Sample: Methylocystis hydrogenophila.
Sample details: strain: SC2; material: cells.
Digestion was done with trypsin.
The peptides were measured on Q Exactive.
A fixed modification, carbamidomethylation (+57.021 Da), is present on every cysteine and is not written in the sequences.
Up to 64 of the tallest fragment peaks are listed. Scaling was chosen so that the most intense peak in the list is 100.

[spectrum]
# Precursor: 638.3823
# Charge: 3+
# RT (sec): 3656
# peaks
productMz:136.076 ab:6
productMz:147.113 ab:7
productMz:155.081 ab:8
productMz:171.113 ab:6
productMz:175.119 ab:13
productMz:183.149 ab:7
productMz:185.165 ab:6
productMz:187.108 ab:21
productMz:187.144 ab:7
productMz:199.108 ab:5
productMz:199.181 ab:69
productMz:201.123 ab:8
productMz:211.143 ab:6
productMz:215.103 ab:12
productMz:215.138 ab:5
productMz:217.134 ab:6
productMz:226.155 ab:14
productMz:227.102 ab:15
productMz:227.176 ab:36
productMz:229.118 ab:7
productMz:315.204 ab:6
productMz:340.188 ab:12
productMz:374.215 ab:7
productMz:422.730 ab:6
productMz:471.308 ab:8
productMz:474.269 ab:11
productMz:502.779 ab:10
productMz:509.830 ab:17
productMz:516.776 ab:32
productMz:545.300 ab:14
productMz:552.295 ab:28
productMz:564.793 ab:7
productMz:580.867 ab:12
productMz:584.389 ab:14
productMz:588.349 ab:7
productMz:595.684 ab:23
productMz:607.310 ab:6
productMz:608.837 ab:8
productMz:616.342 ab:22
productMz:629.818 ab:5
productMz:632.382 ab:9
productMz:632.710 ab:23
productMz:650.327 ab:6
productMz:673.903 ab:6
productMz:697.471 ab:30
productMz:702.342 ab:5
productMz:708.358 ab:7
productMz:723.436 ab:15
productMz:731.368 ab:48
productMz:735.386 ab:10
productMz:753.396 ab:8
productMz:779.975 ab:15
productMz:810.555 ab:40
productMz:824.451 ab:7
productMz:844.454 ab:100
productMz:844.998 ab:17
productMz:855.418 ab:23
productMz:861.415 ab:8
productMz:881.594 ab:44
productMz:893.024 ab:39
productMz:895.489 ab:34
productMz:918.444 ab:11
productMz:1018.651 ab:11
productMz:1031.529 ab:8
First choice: KPEIVADAAHAILIRPAK - 99%
Modifications: none; Calculated monoisotopic mass: 1912.1258 Da; Mass error: -0.4 ppm; Matched intensity: 57%; Bond coverage: 15 of 17; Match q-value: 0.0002; Precursor neutral mass: 1912.125 Da; Order not fixed by the main ion series: A6-D7, P16-A17
Fragment annotation: 147.11 = y1; 171.11 = int. VA; 199.11 = int. PE-CO; 199.18 = int. IL-CO; 201.12 = y2-NH3; 226.16 = b2; 227.10 = int. PE; 227.18 = int. IL; 315.20 = y3; 340.19 = int. PEI; 471.31 = y4; 509.83 = y9^2; 516.78 = b10^2; 552.30 = b11^2; 580.87 = y11^2; 584.39 = y5; 595.68 = y17^3; 608.84 = b12^2; 632.38 = p-H2O^3; 632.71 = p-NH3^3; 673.90 = y13^2; 697.47 = y6; 723.44 = y14^2; 779.98 = y15^2; 810.56 = y7; 824.45 = b8; 881.59 = y8; 893.02 = y17^2; 895.49 = b9; 1018.65 = y9